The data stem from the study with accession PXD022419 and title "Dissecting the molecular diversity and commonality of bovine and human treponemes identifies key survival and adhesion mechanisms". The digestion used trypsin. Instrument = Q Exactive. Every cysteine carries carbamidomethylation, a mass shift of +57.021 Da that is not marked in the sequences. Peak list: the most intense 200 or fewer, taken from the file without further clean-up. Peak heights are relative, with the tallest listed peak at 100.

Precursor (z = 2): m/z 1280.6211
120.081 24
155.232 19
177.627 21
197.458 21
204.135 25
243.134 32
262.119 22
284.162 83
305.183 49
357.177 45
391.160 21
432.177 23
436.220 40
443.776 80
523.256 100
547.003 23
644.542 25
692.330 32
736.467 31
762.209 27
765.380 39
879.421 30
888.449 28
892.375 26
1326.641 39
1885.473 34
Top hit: STLENFLSENVASFAANLESMTGK
ID confidence: 90%
Mass error: +4.4 ppm | Cleavages seen: 8 of 23 | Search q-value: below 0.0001 | From protein: Flagellar motor switch protein FliN (fliN, A0A0B7H0B5) | Protein positions: 40-63 | Observed mass: 2559.228 Da | Order taken from the database: S1-F6, L7-V11, A12-A16, L18-E19, G23-K24
Peak annotations:
  120.081 immonium F
  204.135 y2
  243.134 internal-LE
  262.119 internal-NF
  284.162 b3-H2O
  305.183 y3
  357.177 internal-LEN
  391.160 internal-ENF
  436.220 y4
  523.256 y5
  692.330 b6
  765.380 y7
  879.421 y8
  1326.641 y13